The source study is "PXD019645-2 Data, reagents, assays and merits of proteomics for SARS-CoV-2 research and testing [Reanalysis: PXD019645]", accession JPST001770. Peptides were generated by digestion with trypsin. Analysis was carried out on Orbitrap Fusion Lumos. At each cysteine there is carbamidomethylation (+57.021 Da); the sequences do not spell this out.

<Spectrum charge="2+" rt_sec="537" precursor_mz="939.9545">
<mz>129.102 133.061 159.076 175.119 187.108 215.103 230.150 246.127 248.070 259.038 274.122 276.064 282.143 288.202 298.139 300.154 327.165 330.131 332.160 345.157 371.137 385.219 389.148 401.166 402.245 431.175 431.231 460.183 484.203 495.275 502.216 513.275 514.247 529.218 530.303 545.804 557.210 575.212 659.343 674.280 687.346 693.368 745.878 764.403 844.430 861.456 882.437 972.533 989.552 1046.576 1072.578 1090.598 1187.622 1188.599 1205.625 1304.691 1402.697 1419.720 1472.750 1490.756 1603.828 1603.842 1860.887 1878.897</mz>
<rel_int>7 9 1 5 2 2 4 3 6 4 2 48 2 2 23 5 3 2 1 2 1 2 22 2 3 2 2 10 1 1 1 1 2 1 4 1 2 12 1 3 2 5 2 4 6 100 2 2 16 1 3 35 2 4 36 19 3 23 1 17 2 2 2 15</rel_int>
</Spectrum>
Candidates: {"DCLADVDTKPAYQNLR": 0.99}
Mods: only the fixed ones; Calculated monoisotopic mass: 1877.8942 Da; Intensity explained: 87%; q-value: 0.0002; Measured neutral mass: 1877.894 Da; Residues whose order the peaks leave open: none
Fragment annotation:
mz,ion
175.119,y1 +R
288.202,y2 +L
402.245,y3 +N
530.303,y4 +Q
693.368,y5 +Y
764.403,y6 +A
861.456,y7 +P
989.552,y8 +K
495.275,y8^2+
1090.598,y9 +T
545.804,y9^2+
1205.625,y10 +D
1304.691,y11 +V
1419.720,y12 +D
1490.756,y13 +A
745.878,y13^2+
1603.842,y14 +L
882.437,y15^2+ +C
276.064,b2 +DC
389.148,b3 +L
460.183,b4 +A
575.212,b5 +D
674.280,b6 +V
385.219,y3-17
513.275,y4-17
844.430,y7-17
972.533,y8-17
1072.578,y9-18
1187.622,y10-18
1188.599,y10-17
1402.697,y12-17
1472.750,y13-18
371.137,b3-18
248.070,a2
1878.897,parent
187.108,internal DV-28
215.103,internal DV
230.150,internal TK
246.127,internal CL-28
274.122,internal CL
300.154,internal LAD
330.131,internal DVD
332.160,internal PAY
345.157,internal CLA
401.166,internal ADVD
431.175,internal DVDT
687.346,internal PAYQNL